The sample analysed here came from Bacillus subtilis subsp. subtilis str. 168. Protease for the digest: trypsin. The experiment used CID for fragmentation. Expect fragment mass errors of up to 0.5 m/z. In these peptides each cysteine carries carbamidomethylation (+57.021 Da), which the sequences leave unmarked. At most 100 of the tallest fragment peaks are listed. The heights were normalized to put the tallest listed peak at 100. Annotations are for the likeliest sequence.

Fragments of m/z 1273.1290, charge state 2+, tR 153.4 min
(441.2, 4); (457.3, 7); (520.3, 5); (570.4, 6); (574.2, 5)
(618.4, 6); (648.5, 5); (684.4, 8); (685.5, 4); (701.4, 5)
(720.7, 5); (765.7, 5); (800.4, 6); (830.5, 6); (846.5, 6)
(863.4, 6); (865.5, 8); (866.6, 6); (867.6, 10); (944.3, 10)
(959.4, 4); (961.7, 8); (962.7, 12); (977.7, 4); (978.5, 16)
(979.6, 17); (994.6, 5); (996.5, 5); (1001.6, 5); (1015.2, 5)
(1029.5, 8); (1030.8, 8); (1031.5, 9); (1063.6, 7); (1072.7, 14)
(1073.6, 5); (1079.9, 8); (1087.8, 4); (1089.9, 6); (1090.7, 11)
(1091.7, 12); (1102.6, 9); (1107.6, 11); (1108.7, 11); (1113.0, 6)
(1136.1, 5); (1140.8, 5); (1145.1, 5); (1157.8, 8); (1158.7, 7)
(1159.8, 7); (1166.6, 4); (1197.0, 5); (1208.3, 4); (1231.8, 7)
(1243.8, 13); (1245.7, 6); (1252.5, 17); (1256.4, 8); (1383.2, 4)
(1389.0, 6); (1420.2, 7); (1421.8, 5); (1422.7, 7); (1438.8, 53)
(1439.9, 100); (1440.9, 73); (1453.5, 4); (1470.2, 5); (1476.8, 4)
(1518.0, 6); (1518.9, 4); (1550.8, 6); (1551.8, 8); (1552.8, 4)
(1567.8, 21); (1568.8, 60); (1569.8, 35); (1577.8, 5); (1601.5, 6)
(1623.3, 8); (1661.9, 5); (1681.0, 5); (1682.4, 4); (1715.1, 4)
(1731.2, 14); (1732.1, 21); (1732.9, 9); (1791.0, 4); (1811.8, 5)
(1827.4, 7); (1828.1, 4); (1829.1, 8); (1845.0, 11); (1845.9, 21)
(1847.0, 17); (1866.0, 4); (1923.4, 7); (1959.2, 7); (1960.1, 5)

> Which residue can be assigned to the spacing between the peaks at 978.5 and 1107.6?
Peak-to-peak difference 129.1; matches glutamate (E), residue mass 129.0.

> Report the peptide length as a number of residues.
Residues: 20.

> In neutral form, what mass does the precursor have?
2544.243 Da, the result of (m/z minus 1.00728) times 2.

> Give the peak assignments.
1029.5,y7+
1438.8,y11+
1567.8,y12+
1845.0,y14+
979.6,y15++
701.4,b6+
978.5,b8+
1107.6,b9+
1550.8,y12-NH3+
457.3,b4-H2O+
570.4,b5-H2O+
1661.9,b14-H2O+

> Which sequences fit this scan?
TIEMLINYEPALQYFAEWWK (99%)

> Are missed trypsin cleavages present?
No.

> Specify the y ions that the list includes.
y7, y11, y12, y14 and y15.

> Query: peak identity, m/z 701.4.
The ion at m/z 701.4 is b6+, corresponding to the first 6 residues (TIEMLI), charge 1+.